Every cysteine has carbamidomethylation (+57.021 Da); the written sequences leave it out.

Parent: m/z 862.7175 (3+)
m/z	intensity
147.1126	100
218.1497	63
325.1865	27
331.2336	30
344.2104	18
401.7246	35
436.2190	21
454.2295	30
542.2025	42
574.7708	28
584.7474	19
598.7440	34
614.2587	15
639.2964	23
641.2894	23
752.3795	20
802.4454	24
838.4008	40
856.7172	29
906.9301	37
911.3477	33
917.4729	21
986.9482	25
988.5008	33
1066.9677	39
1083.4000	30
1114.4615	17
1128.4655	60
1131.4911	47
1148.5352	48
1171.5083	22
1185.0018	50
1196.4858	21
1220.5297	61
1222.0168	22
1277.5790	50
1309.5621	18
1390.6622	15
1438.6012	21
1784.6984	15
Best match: VN(-17.03)KECCHGDLLECADDRAELAK [more likely than not, 75%]
Matched peaks:
- 147.1126: y1
- 218.1497: y2
- 331.2336: y3
- 344.2104: y6++
- 802.4454: y7
- 401.7246: y7++
- 917.4729: y8
- 988.5008: y9
- 1148.5352: y10
- 574.7708: y10++
- 1277.5790: y11
- 639.2964: y11++
- 1390.6622: y12
- 752.3795: y13++
- 838.4008: y15++
- 906.9301: y16++
- 986.9482: y17++
- 1066.9677: y18++
- 1131.4911: y19++
- 325.1865: b3
- 454.2295: b4
- 614.2587: b5
- 911.3477: b7
- 1083.4000: b9
- 542.2025: b9++
- 1196.4858: b10
- 598.7440: b10++
- 1309.5621: b11
- 1438.6012: b12
- 1784.6984: b15
- 1128.4655: b19++
- 1185.0018: b20++
- 1220.5297: b21++
- 436.2190: b4-H2O
- 856.7172: parent-H2O+++

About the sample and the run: The sample is from Mus musculus. Recorded for this sample: genotype: wild type; material: platelet releasate; treatment: thrombin 0.5 U/ml; time: 5 min; sex: male. The peptides result from digestion with trypsin. The instrument in this experiment was Q Exactive HF; ions were fragmented by HCD.